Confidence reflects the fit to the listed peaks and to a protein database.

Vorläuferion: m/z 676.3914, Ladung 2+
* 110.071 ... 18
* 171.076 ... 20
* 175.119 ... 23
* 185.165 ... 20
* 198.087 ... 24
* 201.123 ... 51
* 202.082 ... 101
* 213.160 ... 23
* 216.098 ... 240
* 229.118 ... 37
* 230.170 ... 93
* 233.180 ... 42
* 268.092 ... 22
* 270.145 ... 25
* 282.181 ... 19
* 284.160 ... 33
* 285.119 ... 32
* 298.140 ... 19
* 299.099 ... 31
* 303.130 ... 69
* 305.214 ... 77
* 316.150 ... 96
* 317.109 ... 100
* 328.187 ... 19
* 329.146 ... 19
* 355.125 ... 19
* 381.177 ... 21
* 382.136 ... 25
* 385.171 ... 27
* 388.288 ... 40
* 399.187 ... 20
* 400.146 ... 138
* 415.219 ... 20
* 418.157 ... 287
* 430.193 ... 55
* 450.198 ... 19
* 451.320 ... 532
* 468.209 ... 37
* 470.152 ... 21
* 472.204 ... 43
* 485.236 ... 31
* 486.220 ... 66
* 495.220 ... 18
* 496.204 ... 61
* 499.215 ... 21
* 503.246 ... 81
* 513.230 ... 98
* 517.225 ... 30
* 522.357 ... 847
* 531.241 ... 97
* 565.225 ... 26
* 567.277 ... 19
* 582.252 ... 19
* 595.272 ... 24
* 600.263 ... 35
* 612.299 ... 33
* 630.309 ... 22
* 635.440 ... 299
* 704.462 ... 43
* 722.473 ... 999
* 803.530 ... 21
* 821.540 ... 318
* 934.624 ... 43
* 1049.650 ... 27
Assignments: 185.165: internal LV-CO, 198.087: b2-H2O, 201.123: internal SL, 202.082: internal NS, 213.160: internal LV, 216.098: b2, 229.118: internal DL, 285.119: b3-H2O, 298.140: internal SDL-H2O, 299.099: internal NSD-H2O, 303.130: b3, 305.214: intact tag, 316.150: internal SDL, 317.109: internal NSD, 328.187: internal DLV, 400.146: b4-H2O, 415.219: internal SDLV, 418.157: b4, 430.193: internal NSDL, 451.320: y1, 503.246: a5, 513.230: b5-H2O, 522.357: y2, 531.241: b5, 612.299: b6-H2O, 630.309: b6, 635.440: y3, 704.462: y4-H2O, 722.473: y4, 803.530: y5-H2O, 821.540: y5, 934.624: y6, 1049.650: y7
Sequences that fit:
* TNSDLVSLAK(tmtpro) [almost certain]
PTMs: a TMTpro tag on K10; Chemical formula: C52[13C]7H103N13[15N]2O20; Precursor error: +0.2 ppm; Share of listed intensity explained: 84%; Order not shown by the fragments: T1-N2

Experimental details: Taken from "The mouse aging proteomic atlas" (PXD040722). Source species: Mus musculus. Sample details: strain: C57BL/6J; genotype: wild type; mixed in run: ages 6, 15, 24 and 30 months. Digestion of the proteins employed trypsin. For these measurements the instrument was Orbitrap Fusion Lumos.